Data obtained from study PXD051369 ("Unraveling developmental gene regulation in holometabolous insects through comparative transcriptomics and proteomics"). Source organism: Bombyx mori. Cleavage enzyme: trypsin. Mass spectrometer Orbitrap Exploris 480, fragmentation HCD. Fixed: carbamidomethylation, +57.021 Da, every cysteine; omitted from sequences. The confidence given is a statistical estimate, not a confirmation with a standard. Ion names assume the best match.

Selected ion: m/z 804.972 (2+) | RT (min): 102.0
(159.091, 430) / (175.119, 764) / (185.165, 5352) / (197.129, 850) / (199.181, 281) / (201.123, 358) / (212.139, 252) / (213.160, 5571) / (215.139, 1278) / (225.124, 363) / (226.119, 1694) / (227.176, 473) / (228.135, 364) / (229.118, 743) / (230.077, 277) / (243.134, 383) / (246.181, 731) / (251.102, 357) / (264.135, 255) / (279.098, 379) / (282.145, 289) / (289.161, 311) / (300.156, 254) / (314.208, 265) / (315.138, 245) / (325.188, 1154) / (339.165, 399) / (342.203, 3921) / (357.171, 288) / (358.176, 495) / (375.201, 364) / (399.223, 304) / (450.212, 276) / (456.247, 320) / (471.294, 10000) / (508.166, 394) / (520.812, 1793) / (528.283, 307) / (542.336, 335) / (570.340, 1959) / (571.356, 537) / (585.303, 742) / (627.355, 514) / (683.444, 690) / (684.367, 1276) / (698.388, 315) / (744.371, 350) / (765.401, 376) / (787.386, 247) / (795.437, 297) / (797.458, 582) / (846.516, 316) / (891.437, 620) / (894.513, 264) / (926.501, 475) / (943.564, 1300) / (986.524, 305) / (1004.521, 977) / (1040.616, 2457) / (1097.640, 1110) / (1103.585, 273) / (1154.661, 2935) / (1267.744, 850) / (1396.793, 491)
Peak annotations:
- y2 +VK, 246.181
- y4 +PQ, 471.294
- y6 +LV, 683.444
- y7 +Y, 846.516
- y8 +P, 943.564
- y9 +P, 1040.616
- y9²⁺, 520.812
- y10 +G, 1097.640
- y11 +G, 1154.661
- y12 +I, 1267.744
- y13 +E, 1396.793
- b2 +LV, 213.160
- b3 +E, 342.203
- b9, 926.501
- a2, 185.165
- a3, 314.208
- int VP, 197.129
- int VE-CO, 201.123
- int EI-CO, 215.139
- int EI-H2O, 225.124
- int PQ, 226.119
- int QV, 228.135
- int VE, 229.118
- int EI, 243.134
- int EIG-H2O, 282.145
- int EIG, 300.156
- int VPQ, 325.188
- int PPY, 358.176
- int VEIG, 399.223
- int PYLVPQ, 698.388
First choice: LVEIGGPPYLVPQVK
Certainty: near certain
Other candidates: none
Modified residues: none | Formula: C77H125N17O20 | Theoretical neutral mass: 1607.9287 Da | Cleavages seen: 10 of 14 | Source protein: DUF1907 domain-containing protein (101745847, A0A8R2QUA0) | Order taken from the database: L1-V2, L10-V11, P12-Q13, V14-K15